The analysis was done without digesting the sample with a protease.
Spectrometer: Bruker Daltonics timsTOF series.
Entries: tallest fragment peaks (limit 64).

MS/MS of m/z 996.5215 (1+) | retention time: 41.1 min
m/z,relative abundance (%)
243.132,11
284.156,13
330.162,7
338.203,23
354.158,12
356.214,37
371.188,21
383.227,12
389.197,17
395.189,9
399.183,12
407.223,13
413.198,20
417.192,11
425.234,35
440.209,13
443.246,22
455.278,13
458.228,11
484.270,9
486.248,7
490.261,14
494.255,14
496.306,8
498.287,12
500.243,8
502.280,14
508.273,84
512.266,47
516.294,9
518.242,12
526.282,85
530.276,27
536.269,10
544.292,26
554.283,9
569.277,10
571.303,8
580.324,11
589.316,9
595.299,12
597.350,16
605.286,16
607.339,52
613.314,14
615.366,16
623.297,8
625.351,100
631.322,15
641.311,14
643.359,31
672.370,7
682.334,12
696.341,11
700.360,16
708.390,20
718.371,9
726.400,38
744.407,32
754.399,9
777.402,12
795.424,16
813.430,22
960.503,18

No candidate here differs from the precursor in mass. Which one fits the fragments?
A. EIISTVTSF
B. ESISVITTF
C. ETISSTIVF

The answer is A, EIISTVTSF. Matched b and y ions: 10 for A, 3 for B and 1 for C.

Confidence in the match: 0.99
Annotated peaks: [(243.13, "b2"), (354.16, "y3"), (356.21, "b3"), (389.20, "STVT internal"), (425.23, "b4-18"), (443.25, "b4"), (516.29, "a5"), (526.28, "b5-18"), (536.27, "y5-18"), (544.29, "b5"), (554.28, "y5"), (615.37, "a6"), (623.30, "y6-18"), (625.35, "b6-18"), (641.31, "y6"), (643.36, "b6"), (726.40, "b7-18"), (744.41, "b7"), (754.40, "y7"), (813.43, "b8-18")]